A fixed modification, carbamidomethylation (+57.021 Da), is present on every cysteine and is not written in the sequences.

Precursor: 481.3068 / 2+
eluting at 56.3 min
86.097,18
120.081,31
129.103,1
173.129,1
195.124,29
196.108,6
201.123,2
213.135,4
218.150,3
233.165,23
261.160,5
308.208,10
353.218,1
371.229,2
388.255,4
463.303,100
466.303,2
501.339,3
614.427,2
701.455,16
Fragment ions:
218.150,y2+
388.255,y4+
501.339,y5+
614.427,y6+
701.455,y7+
261.160,b2+
129.103,y1-H2O+
201.123,y2-NH3+
371.229,y4-NH3+
233.165,a2+
86.097,L/I immonium
120.081,F immonium
Rank 1: FLSLLGLAK
Posterior probability: 0.99
Modifications: none
Molecular formula: C47H80N10O11
Calculated monoisotopic mass: 960.6008 Da
Mass error: -1.8 ppm
Matched intensity: 42%
Source protein: sn-1 stearoyl-lipid 9-desaturase (desC, Q55406)
Organism: Synechocystis sp.
Precursor neutral mass: 960.599 Da
Order taken from the database: F1-L2, G6-L7, A8-K9

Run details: Source organism: Synechocystis sp. PCC 6803 substr. GT-I. Sample details: strain: PCC 6803 substrain GT-I; material: cells; medium: BG-11; setting: turbidostat photobioreactor, artificial day-night light regime, 7% CO2. Digest: trypsin. Acquired on Q Exactive HF with HCD.